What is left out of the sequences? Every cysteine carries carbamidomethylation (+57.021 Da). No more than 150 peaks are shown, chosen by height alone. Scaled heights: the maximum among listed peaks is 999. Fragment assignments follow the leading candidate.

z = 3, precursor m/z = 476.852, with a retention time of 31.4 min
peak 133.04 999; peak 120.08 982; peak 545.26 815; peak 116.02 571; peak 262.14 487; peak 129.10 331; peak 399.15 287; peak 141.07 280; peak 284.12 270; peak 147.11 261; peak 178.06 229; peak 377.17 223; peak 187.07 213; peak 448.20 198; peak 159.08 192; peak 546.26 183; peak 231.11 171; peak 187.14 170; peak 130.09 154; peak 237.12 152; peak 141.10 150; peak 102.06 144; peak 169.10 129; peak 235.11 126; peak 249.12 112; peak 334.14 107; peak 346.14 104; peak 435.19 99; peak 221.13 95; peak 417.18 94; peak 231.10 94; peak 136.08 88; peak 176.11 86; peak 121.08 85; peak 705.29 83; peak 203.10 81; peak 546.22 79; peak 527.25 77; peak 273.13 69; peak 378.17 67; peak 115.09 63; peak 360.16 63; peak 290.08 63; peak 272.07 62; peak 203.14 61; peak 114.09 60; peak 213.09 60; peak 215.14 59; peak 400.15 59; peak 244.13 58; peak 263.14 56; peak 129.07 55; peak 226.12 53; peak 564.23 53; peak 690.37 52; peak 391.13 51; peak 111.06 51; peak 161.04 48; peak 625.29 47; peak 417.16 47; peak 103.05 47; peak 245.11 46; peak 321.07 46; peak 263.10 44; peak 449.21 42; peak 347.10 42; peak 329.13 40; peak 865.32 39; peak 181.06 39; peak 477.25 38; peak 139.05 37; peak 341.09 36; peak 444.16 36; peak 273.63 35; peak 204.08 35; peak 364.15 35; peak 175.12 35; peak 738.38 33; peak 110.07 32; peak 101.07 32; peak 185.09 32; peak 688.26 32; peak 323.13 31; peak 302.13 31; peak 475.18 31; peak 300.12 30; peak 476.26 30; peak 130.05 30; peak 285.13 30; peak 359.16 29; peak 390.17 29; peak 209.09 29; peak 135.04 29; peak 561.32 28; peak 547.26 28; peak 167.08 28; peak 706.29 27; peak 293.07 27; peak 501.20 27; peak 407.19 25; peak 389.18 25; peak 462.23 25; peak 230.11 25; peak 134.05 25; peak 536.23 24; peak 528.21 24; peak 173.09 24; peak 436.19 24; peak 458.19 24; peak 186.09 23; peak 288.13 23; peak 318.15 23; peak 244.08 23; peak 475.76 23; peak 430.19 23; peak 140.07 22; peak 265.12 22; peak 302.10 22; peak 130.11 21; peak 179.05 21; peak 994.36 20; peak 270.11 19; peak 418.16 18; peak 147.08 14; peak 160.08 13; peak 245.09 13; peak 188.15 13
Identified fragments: y1 +K 147.11; y2 +D 262.14; y3 +D 377.17; y4 +A 448.20; y5 +P 545.26; y5++ 273.13; y6 +C 705.29; y7 +C 865.32; y8 +E 994.36; b2 +AD 187.07; b3 +F 334.14; b4 +T 435.19; b5 +E 564.23; y1-H2O 129.10; y1-NH3 130.09; y2-H2O 244.13; y2-NH3 245.11; y3-H2O 359.16; y4-H2O 430.19; y5-H2O 527.25; y6-NH3 688.26; b4-H2O 417.18; b5-H2O 546.22; a2 159.08; a4 407.19; a5 536.23; int(PAD) 284.12; int(ADD) 302.10; int(CPA) 329.13; int(DFT-H2O) 346.14; int(FTE-H2O) 360.16; int(DFT) 364.15; int(FTE) 378.17; int(TEC) 391.13; int(PADD) 399.15; int(CPAD) 444.16; immonium E 102.06; immonium F 120.08; immonium C(cam) 133.04; immonium F isotope 121.08; y1-H2O isotope 130.11; immonium C(cam) isotope 134.05; a2 isotope 160.08; y2 isotope 263.14; y5++ isotope 273.63; int(PAD) isotope 285.13; int(PADD) isotope 400.15; b4 isotope 436.19; y4 isotope 449.21; y5 isotope 546.26; y5 2nd isotope 547.26; y6 isotope 706.29
Best match: ADFTECCPADDK
Conf.: 99%
Modified residues: only the fixed ones
Molecular formula: C57H85N15O24S2
Monoisotopic mass: 1427.5333 Da
Share of listed intensity explained: 62%
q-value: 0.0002

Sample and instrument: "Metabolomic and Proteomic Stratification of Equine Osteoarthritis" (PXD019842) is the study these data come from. The sample under study is from Equus caballus. The sample: material: synovial fluid; extract: ProteoMiner depleted. The enzyme used for digestion was trypsin. Instrument of acquisition: Q Exactive.